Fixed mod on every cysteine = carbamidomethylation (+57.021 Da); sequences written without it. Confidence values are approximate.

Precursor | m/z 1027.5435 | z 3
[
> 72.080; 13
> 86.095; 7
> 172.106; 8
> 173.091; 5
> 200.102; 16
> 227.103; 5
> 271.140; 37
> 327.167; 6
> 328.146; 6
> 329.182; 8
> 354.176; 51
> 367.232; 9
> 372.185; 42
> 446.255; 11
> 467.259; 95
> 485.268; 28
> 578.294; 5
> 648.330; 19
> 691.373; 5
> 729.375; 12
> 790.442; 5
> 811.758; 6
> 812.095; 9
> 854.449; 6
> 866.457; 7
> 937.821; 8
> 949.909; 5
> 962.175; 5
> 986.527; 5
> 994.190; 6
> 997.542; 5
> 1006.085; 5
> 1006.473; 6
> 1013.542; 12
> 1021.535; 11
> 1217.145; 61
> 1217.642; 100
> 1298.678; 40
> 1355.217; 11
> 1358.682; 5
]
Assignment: (carb)-GVATLYPETIHIVTLADTGVEKPADLEGK, probability 40%; another sequence or form, probability 60%
Fragment annotation: {"imm(V)": 72.080, "imm(L/I)": 86.095, "a2": 172.106, "AT internal": 173.091, "b2": 200.102, "PE internal": 227.103, "b3": 271.140, "PET internal": 328.146, "b4-H2O": 354.176, "b4": 372.185, "y4": 446.255, "b5-H2O": 467.259, "b5": 485.268, "PETIH internal": 578.294, "b6": 648.330, "PETIHI internal": 691.373, "y7": 729.375, "y9": 986.527, "p-H2O³⁺": 1021.535, "y23²⁺": 1217.145, "y23²⁺ M+1": 1217.642, "y24²⁺": 1298.678, "y25²⁺": 1355.217, "y13": 1358.682}

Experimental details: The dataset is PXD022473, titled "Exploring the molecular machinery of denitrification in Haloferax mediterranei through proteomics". The sample was taken from Haloferax mediterranei ATCC 33500. Recorded for this sample: strain: R-4 (ATCC 33500); material: membrane fraction (detergent micelles); genotype: wild type; treatment: anaerobic with 50 mM nitrate (denitrifying); time: 6 days anaerobic incubation; medium: 20% salt water with 0.5% yeast extract; extract: Triton X-100 solubilised membrane proteins; method: reversed-phase peptide LC, positive ESI QTOF, Auto MS/MS. Cleaved with trypsin. Fragmentation type: CID.